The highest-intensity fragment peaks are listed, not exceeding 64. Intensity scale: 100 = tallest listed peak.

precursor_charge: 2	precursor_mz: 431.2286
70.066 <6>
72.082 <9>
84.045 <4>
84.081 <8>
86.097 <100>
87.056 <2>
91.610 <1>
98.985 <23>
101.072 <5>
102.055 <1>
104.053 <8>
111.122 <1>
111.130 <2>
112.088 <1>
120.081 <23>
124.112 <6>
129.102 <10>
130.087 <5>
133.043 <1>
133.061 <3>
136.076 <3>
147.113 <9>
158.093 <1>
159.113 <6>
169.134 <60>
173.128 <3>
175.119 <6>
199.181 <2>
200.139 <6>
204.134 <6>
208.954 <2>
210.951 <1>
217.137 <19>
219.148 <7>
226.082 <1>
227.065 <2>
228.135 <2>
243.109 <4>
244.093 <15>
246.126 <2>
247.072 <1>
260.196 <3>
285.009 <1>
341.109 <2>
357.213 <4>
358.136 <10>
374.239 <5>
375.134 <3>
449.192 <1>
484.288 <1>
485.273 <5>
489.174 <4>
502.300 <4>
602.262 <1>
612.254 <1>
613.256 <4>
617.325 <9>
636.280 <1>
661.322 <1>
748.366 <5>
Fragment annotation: 84.045 Q-NH3 immonium; 84.081 K-NH3 immonium; 86.097 L/I immonium; 87.056 N immonium; 101.072 Q immonium; 104.053 M immonium; 129.102 y1-H2O; 130.087 y1-NH3; 147.113 y1; 200.139 internal-NL-CO; 217.137 a2; 228.135 internal-NL; 243.109 internal-QN; 244.093 internal-DQ; 260.196 y2; 357.213 y3-NH3; 358.136 internal-DQN; 374.239 y3; 375.134 internal-MDQ; 484.288 y4-H2O; 485.273 y4-NH3; 489.174 internal-MDQN; 502.300 y4; 602.262 b5; 617.325 y5; 748.366 y6
Best hit: LMDQNLK
Assignment confidence: 0.99
Modifications: none; Chemical formula: C36H64N10O12S; Error: +0.1 ppm; Intensity explained: 57%; Bonds covered: 6 of 6; Order taken from the database: none

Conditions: Taxon: Homo sapiens. Sample details: material: skin, inner arm (sun-protected); extract: cellular fraction (NaCl/CHAPS). Cleaved with trypsin. Spectrometer: LTQ Orbitrap Velos.